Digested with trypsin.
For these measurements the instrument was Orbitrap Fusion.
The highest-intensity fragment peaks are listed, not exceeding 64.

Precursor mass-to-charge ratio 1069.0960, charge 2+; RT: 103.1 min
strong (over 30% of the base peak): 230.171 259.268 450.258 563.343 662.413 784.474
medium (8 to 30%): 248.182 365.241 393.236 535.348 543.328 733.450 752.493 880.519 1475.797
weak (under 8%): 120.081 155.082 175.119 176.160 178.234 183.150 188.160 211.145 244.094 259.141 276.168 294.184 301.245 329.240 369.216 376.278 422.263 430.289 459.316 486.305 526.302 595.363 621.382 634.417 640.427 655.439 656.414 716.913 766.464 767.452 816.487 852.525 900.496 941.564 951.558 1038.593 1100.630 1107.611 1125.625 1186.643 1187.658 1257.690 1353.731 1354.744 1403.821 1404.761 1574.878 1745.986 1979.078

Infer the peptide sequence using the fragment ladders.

Precursor neutral mass is 2136.177 Da (m/z 1069.0960, charge state 2+).

Here is the y series, read from the C-terminus and starting from water plus a proton (19.018):
y1 175.119: +156.101 = R
y2 276.168: +101.049 = T
y4 486.305: +210.137 = a gap consistent with L/I + P
y5 543.328: +57.023 = G
y6 656.414: +113.086 = L/I
y7 784.474: +128.060 = Q
y ion 1186.643: +402.169 = residues left unassigned
y ion 1257.690: +71.047 = A
y ion 1404.761: +147.071 = F
y ion 1475.797: +71.036 = A
y ion 1574.878: +99.081 = V
From the final y ion to the full peptide (MH+): 562.31 = a gap consistent with F + W, after taking off the terminal +229.16

b series read N-terminus first; origin at a proton (1.007):
b1 393.236: +392.229 = Y with the terminal +229.16
b2 450.258: +57.022 = G
b3 563.343: +113.085 = L/I
b4 662.413: +99.070 = V
b5 733.450: +71.037 = A
b6 880.519: +147.069 = F
b7 951.558: +71.039 = A
b8 1038.593: +87.035 = S
b9 1125.625: +87.032 = S
b11 1353.731: +228.106 = a gap consistent with D + L/I, or E + V, or M + P

That gives [+229.1629]-YGLVAFASS(228.106 Da)QLG(210.137 Da)TR; these steps do not settle the rest. Any L could be I.

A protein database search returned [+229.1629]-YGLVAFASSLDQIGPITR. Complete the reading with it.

The gap of 228.106 is LD, calculated 228.111.
The gap of 210.137 is PI, calculated 210.137.
Total: 2136.178 Da calculated, 2136.177 Da from the precursor.

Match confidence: 0.99
Marked peaks: intact tag = 230.171; y7 = 784.474; b3 = 563.343; b2 = 450.258; b4 = 662.413; b5 = 733.450; a3 = 535.348; b1 = 393.236; a1 = 365.241; y14 = 1475.797; b6 = 880.519; y5 = 543.328; a4 = 634.417; y1 = 175.119; y5-17 = 526.302; b7 = 951.558; y15 = 1574.878; y12 = 1257.690; internal PI-28 = 183.150; y7-17 = 767.452; y13 = 1404.761; y7-18 = 766.464; b11 13C = 1354.744; y6 = 656.414; imm(F) = 120.081; y2-17 = 259.141; b11 = 1353.731; y4 = 486.305; a2 = 422.263; b8 = 1038.593; internal GP = 155.082; b9-18 = 1107.611; b9 = 1125.625; a6 = 852.525; internal DQ = 244.094; internal PI = 211.145; y11 = 1186.643; internal GPIT = 369.216; y2 = 276.168